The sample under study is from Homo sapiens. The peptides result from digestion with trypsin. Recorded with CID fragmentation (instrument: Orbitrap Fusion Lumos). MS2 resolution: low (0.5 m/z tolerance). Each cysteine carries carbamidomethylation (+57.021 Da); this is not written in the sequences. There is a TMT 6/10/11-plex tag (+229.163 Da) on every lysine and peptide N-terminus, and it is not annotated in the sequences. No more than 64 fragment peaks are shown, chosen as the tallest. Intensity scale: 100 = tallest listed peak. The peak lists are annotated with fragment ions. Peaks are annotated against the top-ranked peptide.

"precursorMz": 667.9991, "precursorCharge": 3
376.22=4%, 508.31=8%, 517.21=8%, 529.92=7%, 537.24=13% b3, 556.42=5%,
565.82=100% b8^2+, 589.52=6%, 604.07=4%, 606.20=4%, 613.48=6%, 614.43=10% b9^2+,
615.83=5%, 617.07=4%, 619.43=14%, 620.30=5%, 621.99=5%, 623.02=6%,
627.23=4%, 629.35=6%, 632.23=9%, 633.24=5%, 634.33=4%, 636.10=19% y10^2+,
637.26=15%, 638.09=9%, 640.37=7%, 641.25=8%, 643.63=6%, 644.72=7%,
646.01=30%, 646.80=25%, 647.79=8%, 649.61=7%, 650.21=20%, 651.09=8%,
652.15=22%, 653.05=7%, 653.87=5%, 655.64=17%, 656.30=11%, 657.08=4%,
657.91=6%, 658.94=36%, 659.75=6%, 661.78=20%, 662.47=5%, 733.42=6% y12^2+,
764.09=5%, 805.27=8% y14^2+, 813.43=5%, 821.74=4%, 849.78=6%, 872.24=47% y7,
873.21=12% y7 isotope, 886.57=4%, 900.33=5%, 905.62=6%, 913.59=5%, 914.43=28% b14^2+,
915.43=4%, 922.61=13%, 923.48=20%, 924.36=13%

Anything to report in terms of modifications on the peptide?
No, nothing to report.

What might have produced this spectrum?
* YGSPPQRDPNWNGER: confident